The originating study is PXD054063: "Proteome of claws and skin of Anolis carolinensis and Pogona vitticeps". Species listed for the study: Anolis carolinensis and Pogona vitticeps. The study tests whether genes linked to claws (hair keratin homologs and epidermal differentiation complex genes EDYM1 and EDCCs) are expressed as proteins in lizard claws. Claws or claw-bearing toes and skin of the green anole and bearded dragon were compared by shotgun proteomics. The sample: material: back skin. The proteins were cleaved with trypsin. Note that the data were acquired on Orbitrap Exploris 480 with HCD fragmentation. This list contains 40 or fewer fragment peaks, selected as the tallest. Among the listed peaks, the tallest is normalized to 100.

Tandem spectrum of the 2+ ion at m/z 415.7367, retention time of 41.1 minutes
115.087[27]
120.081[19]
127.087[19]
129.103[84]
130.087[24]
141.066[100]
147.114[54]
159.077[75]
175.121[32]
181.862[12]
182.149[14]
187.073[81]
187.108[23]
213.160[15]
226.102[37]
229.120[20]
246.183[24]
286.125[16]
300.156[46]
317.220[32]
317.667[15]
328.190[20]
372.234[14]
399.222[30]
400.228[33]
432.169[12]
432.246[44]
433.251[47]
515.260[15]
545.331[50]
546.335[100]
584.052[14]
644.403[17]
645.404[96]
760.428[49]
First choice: ADVLDAVK
Probability correct: 0.99
Next best: none found
Modifications: none
Elemental formula: C36H63N9O13
Monoisotopic mass: 829.4545 Da
Error: +5.2 ppm
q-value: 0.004
Taxon: Pogona vitticeps
Order taken from the database: A1-D2
Explained peaks:
129.10: y1-H2O
130.09: y1-NH3
147.11: y1
159.08: a2
187.07: b2
246.18: y2
300.16: int LDA
317.22: y3
328.19: int DVL
399.22: b4
432.25: y4
545.33: y5
644.40: y6